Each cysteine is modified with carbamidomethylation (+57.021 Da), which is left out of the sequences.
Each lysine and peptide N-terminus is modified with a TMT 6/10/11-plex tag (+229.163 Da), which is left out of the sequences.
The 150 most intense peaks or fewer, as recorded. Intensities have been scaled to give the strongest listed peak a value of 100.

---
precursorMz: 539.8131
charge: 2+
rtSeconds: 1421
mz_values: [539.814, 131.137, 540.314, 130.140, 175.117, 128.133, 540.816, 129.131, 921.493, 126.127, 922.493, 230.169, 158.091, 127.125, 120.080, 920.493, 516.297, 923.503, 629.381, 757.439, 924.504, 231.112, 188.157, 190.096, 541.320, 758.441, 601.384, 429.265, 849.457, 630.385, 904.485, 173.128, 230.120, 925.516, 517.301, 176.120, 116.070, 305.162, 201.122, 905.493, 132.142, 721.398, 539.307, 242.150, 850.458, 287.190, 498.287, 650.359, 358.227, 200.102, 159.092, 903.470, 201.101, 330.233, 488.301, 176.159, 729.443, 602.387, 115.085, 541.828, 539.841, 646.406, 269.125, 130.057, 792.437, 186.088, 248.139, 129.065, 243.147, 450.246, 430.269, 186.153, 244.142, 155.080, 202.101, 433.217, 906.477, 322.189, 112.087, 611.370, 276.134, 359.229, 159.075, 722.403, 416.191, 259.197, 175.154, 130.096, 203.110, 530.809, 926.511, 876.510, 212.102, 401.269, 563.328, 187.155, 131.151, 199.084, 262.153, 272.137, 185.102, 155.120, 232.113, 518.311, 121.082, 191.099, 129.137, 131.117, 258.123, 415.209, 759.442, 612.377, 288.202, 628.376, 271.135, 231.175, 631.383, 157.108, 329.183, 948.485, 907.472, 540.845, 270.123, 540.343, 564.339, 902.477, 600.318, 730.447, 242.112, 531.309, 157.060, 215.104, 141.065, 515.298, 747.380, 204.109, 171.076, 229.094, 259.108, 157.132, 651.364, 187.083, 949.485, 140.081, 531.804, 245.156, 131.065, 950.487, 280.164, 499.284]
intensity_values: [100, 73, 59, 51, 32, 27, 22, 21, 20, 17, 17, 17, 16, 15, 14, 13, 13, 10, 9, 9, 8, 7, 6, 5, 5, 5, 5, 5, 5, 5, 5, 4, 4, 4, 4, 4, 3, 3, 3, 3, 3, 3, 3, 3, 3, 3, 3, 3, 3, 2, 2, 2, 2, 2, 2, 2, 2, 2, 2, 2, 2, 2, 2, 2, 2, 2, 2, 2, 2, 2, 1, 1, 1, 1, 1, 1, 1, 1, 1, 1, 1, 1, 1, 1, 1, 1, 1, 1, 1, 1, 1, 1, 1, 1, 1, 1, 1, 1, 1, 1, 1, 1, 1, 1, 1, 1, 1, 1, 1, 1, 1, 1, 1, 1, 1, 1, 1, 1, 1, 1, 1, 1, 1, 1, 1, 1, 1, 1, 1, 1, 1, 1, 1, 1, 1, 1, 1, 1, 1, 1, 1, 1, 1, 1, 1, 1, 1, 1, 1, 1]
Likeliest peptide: GAASIQFR (99%)
Formula: C45[13C]4H80N13[15N]O13; Error: -1.6 ppm; Intensity explained: 76%; Observed mass: 1077.612 Da
Marked peaks: 112.087: Imm-R-NH3, 120.080: Imm-F, 121.082: Imm-F isotope, 126.127: reporter, 127.125: reporter, 128.133: reporter, 129.131: reporter, 129.137: reporter, 130.140: reporter, 131.137: reporter, 131.151: reporter, 132.142: reporter isotope, 141.065: internal AS-H2O, 157.108: y1-H2O, 158.091: y1-NH3, 159.075: internal AS, 173.128: internal SI-CO, 175.117: y1, 176.120: y1 isotope, 201.122: internal SI, 230.169: whole tag, 231.175: whole tag isotope, 242.150: internal IQ, 248.139: internal QF-CO, 259.197: a1, 276.134: internal QF, 287.190: b1, 305.162: y2-NH3, 322.189: y2, 329.183: internal SIQ, 330.233: a2, 358.227: b2, 359.229: b2 isotope, 401.269: a3, 429.265: b3, 430.269: b3 isotope, 433.217: y3-NH3, 450.246: y3, 488.301: a4, 498.287: b4-H2O, 516.297: b4, 517.301: b4 isotope, 530.809: p-H2O++, 531.309: p-H2O++ isotope, 539.814: p++, 540.314: p++ isotope, 540.816: p++ 2nd isotope, 541.320: p++ 3rd isotope, 563.328: y4, 601.384: a5, 602.387: a5 isotope, 611.370: b5-H2O, 612.377: b5-H2O isotope, 629.381: b5, 630.385: b5 isotope, 631.383: b5 2nd isotope, 650.359: y5, 651.364: y5 isotope, 721.398: y6, 722.403: y6 isotope, 729.443: a6, 730.447: a6 isotope, 757.439: b6, 758.441: b6 isotope, 759.442: b6 2nd isotope, 792.437: y7

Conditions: The study profiles the proteins of extracellular vesicles isolated from the culture medium of the microalga Haematococcus pluvialis at three growth stages (green vegetative motile, green nonmotile, red nonmotile cyst), grown under high light and sodium acetate stress. Two biological replicates per stage were TMT-labelled, pooled, and fractionated by HPLC before LC-MS/MS. The sample: organism: Haematococcus pluvialis; material: extracellular vesicles from culture medium; treatment: high light (350 µmol/m2/s) and sodium acetate (45 mM) stress; extract: exosome protein extraction kit, tryptic peptides; method: TMT labelling, HPLC fractionation, LC-MS/MS. The protease used was trypsin.